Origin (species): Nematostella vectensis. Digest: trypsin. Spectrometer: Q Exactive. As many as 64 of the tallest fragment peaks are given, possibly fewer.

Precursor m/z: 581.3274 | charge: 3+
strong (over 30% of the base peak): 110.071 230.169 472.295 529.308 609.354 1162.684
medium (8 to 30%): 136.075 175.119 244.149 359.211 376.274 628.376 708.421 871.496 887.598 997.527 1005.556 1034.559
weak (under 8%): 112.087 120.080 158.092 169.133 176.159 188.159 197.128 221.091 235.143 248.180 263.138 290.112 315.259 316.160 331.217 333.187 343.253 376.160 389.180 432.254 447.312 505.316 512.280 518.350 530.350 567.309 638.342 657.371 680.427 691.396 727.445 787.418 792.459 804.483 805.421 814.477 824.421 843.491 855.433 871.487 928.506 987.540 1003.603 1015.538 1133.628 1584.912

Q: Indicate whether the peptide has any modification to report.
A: Yes, this peptide has a TMT 6/10/11-plex tag on the N-terminus.

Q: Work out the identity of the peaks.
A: 175.12 y1; 333.19 y3; 432.25 y4; 529.31 y5; 628.38 y6; 727.45 y7; 814.48 y8; 871.50 y9; 1034.56 y10; 1133.63 y11; 359.21 b1; 472.30 b2; 609.35 b3; 708.42 b4; 871.49 b5; 928.51 b6; 1015.54 b7; 158.09 y1-NH3; 316.16 y3-NH3; 512.28 y5-NH3; 997.53 b7-H2O; 331.22 a1; 680.43 a4; 843.49 a5; 987.54 a7; 169.13 int VP-CO; 197.13 int VP; 221.09 int YG; 235.14 int VY-CO; 263.14 int VY; 110.07 immonium H; 112.09 immonium R-NH3; 136.08 immonium Y; 230.17 intact tag

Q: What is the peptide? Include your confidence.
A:
#1 [TMT6plex]-ELHVYGSVVPVSAR (90%)

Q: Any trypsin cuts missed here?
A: No, none.

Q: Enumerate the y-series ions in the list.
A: y1, y3, y4, y5, y6, y7, y8, y9, y10 and y11.

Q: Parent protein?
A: Elongator complex protein 3 (NEMVEDRAFT_v1g168258, A7SA82), residues 476 to 489 (other genes whose proteins hold it: 1).